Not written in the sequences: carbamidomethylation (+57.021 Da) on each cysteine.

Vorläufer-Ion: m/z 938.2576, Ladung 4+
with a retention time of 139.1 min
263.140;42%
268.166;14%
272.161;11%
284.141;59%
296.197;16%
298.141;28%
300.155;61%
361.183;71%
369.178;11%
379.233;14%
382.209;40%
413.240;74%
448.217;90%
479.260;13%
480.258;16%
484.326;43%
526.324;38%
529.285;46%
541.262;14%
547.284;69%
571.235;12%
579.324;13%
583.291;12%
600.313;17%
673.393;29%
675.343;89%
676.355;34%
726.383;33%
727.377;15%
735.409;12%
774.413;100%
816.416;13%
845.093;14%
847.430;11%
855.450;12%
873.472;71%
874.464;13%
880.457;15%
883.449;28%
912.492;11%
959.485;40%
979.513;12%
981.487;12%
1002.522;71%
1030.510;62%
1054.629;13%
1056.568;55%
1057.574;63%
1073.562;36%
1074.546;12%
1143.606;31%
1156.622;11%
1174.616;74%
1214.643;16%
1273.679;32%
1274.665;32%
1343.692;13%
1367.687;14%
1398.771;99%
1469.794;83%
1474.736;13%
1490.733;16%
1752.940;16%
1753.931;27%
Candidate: AVELLFGKPVGTGEPGLNFAPWPVVTAEVVQVSGER
Confidence: 99%
Also possible: none
Mods: none
Theoretical neutral mass: 3748.9828 Da
Mass error: +4.9 ppm
Share of listed intensity explained: 62%
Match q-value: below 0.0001
Species: Paracoccus denitrificans
Precursor neutral mass: 3749.001 Da
Marked peaks: internal-PGL at 268.166, a(3)+ at 272.161, internal-PW at 284.141, internal-PVV at 296.197, b(3)+ at 300.155, y(3)+ at 361.183, internal-PGLN at 382.209, b(4)+ at 413.240, y(4)+ at 448.217, internal-PWPV at 480.258, b(5)+ at 526.324, internal-PVGTGE at 541.262, y(5)+ at 547.284, internal-PGLNFA at 600.313, b(6)+ at 673.393, y(6)+ at 675.343, y(14)++ at 735.409, y(7)+ at 774.413, y(8)+ at 873.472, y(17)++ at 912.492, y(9)+ at 1002.522, b(10)+ at 1054.629, y(10)+ at 1073.562, y(11)+ at 1174.616, y(12)+ at 1273.679, b(14)+ at 1398.771, y(14)+ at 1469.794, y(16)+ at 1752.940, y(16)+ isotope at 1753.931
Looks chimeric with: DLSAFEALACEWPLVR, charge 2, m/z 938.97; its peaks: y(4)+ at 484.326, y(8)+ at 1030.510, y(9)+ at 1143.606, y(10)+ at 1214.643

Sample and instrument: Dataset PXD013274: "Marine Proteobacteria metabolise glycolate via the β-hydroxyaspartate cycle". Organism(s): Paracoccus denitrificans PD1222. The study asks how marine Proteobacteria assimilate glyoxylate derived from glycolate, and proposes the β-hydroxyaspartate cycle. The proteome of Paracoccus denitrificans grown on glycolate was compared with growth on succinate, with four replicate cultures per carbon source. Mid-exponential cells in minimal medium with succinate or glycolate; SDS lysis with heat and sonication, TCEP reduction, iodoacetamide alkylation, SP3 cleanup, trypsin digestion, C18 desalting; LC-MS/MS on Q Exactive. Conditions of this sample: strain: PD1222; material: cells; time: mid-exponential phase; extract: SDS lysate, tryptic peptides (SP3). The sample was digested using trypsin. Data acquired on Q Exactive.